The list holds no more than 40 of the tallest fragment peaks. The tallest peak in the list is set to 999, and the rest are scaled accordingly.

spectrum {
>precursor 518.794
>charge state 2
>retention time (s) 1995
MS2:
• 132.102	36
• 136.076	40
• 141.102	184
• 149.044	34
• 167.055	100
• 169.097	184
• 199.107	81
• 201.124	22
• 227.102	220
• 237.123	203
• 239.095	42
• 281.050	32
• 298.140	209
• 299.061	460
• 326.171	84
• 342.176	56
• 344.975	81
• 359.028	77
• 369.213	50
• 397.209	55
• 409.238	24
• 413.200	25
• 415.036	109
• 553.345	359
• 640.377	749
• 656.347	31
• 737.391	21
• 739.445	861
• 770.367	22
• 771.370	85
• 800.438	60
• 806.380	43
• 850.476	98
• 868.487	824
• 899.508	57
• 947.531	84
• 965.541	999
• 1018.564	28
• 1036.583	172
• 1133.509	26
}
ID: APEVSPRPAL
Est. probability: 0.99
Formula: C46H77N13O14
Cleavages seen: 7 of 9
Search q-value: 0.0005
From protein: Histone-lysine N-methyltransferase, H3 lysine-36 specific (NSD1, Q96L73)
Position in protein: 1378-1387
Observed mass: 1035.573 Da
Peak labels:
132.102  y1
141.102  a2
169.097  b2
199.107  int. PE-CO
227.102  int. PE
298.140  b3
326.171  int. PEV
369.213  a4
397.209  b4
413.200  int. PEVS
553.345  y5
640.377  y6
737.391  b7
739.445  y7
850.476  y8-H2O
868.487  y8
947.531  y9-H2O
965.541  y9
1036.583  precursor

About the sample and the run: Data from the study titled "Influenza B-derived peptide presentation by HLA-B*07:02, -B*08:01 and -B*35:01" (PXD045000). The sample material stems from Homo sapiens. Recorded for this sample: strain: C1R.B*07:02; material: B-lymphoblastoid cells; genotype: transfected with HLA-B*07:02; treatment: uninfected; extract: HLA class I peptides immunopurified with W6/32 antibody; fraction: pool 2. No protease was added before measurement. Spectrometer: Q Exactive.